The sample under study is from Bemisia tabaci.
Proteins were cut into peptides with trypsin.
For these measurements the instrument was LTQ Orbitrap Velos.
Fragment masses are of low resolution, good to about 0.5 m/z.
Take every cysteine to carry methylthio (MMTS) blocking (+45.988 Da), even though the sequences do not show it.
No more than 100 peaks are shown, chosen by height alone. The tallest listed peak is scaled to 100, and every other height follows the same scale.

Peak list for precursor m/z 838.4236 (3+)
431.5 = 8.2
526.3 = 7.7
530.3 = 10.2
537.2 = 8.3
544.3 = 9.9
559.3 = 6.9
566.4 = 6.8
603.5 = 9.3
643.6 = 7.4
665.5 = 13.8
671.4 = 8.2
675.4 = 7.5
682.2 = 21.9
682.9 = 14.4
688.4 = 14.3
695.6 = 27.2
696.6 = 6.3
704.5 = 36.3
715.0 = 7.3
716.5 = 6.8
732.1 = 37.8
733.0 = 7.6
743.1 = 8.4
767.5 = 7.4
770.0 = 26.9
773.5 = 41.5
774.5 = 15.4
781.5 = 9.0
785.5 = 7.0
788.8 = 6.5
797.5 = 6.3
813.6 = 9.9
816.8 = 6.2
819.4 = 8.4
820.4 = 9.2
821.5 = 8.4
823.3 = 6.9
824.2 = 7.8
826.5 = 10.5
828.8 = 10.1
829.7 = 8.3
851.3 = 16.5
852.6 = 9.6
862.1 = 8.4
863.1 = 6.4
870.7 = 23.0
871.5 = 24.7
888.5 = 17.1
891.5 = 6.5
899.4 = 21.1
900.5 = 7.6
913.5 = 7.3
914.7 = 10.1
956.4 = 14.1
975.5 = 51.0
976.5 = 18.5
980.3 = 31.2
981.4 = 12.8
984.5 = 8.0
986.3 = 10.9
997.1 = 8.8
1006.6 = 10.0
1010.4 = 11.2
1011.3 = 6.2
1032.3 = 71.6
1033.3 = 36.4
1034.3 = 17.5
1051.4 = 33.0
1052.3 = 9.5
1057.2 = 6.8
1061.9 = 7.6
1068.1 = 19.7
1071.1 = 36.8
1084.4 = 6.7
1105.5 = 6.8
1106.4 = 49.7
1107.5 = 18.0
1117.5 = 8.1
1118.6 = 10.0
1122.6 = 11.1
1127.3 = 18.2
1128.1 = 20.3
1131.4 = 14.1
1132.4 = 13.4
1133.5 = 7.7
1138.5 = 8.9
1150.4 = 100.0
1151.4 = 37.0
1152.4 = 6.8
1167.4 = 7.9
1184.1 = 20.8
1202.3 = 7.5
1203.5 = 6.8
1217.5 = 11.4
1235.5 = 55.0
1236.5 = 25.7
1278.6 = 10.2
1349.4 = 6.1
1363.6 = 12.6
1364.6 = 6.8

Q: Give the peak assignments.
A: 1150.4 (b(10)), 1235.5 (y(11)), 975.5 (y(9)), 1106.4 (y(10)), 773.5 (y(7)), 732.1 (y(13)²⁺), 1151.4 (b(10) isotope), 1071.1 (b(19)²⁺), 704.5 (b(12)²⁺), 1051.4 (b(9)), 980.3 (b(8)), 770.0 (b(13)²⁺), 1236.5 (y(11) isotope), 870.7 (b(15)²⁺), 682.2 (y(12)²⁺), 899.4 (b(16)²⁺), 1184.1 (b(21)²⁺), 976.5 (y(9) isotope), 1107.5 (y(10) isotope), 888.5 (y(8)), 851.3 (b(7)), 774.5 (y(7) isotope), 688.4 (b(6)), 956.4 (b(17)²⁺), 981.4 (b(8) isotope), 1363.6 (y(12)), 1278.6 (b(11)), 1006.6 (b(18)²⁺), 1118.6 (b(20)-H2O²⁺), 813.6 (b(14)²⁺), 1052.3 (b(9) isotope), 1061.9 (b(19)-H2O²⁺), 767.5 (y(14)²⁺), 913.5 (y(16)²⁺), 559.3 (b(5)), 1364.6 (y(12) isotope)

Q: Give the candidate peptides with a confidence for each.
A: RMGLTEYEAVKEMSDGITELIK
Estimated confidence: 99%
Alternative assignments: none in contention

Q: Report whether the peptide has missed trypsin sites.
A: 2; cleavage was missed after R1 and K11.

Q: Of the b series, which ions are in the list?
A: b5, b6, b7, b8, b9, b10, b11, b12, b13, b14, b15, b16, b17, b18, b19 and b21.

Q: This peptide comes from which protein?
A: arginine kinase (BEMITA_LOCUS9986, A0A9P0CE32), residues 530 to 551 (other genes whose proteins hold it: 1).